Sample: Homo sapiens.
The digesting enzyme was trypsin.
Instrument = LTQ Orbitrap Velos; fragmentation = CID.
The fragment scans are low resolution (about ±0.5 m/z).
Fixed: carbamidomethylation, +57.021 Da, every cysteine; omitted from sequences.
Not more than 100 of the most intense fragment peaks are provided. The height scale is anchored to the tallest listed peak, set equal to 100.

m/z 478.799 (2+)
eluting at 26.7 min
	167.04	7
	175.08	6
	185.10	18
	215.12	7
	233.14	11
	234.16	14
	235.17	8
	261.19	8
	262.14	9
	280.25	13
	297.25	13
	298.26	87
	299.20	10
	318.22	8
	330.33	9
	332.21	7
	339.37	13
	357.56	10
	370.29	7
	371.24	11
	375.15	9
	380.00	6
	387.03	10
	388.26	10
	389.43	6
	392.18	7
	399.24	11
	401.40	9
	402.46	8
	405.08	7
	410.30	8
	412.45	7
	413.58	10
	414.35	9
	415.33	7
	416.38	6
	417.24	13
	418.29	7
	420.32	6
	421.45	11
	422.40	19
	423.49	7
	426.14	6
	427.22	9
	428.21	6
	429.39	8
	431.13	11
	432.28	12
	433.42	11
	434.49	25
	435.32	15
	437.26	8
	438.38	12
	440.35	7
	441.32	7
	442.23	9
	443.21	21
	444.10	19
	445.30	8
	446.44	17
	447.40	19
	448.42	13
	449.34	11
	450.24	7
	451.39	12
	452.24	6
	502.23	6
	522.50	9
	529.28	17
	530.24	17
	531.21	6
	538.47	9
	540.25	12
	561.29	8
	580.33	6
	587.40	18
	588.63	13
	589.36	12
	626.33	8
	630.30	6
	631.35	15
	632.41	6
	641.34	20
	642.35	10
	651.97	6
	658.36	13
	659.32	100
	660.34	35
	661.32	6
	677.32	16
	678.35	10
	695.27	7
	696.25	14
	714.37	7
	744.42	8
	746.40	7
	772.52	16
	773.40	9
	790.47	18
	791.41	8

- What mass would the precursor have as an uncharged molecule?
  Computed: 955.583 Da. Method: (m/z − 1.00728) × 2.

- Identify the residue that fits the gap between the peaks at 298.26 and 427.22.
  Measured gap 128.96 versus residue mass 129.04: a match to glutamate (E).

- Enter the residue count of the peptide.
  Its length is 7 residues.

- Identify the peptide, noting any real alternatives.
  {"R(+10)IHLELR(+10)": 0.99}

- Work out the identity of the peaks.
  y1 (185.10) | b2-H2O (262.14) | b2 (280.25) | y2 (298.26) | b3-H2O (399.24) | b3 (417.24) | y3 (427.22) | b4 (530.24) | b4 iso1 (531.21) | y4 (540.25) | b5-H2O (641.34) | b5 (659.32) | b5 iso1 (660.34) | y5 (677.32) | b6 (772.52) | b6 iso1 (773.40) | y6 (790.47) | y6 iso1 (791.41)